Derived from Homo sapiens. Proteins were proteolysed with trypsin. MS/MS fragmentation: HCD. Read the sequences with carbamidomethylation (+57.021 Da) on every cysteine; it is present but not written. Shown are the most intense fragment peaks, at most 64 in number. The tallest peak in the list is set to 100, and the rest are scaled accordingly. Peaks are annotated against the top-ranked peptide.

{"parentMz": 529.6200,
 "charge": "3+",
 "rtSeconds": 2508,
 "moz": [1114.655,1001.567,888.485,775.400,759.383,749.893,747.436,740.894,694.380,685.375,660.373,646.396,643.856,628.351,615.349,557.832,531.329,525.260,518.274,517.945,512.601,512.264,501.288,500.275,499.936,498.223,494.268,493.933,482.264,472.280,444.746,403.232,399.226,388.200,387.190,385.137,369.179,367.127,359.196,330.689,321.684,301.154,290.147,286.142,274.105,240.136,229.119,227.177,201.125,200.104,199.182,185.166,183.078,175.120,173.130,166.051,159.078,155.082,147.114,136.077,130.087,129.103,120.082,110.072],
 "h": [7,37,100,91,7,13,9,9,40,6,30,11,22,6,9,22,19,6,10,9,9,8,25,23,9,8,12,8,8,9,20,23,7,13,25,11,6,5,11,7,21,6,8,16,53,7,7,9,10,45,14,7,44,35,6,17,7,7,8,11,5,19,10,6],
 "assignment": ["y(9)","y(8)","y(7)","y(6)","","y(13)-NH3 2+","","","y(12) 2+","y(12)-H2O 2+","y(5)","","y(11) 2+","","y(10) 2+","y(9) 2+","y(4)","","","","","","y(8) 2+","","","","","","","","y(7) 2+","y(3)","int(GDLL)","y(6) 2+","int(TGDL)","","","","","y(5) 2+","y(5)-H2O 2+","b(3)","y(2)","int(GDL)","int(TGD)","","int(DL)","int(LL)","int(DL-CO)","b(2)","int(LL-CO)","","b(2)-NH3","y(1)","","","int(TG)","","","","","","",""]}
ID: AQTGDLLIN[Deamidated]EKLDR [firm]
PTMs: deamidation on N9
Calculated mass: 1585.8312 Da
Precursor mass error: +4.4 ppm
Explained intensity: 73%
Bonds covered: 12 of 13
Taxon: Homo sapiens
Neutral mass: 1585.838 Da
Order taken from the database: A1-Q2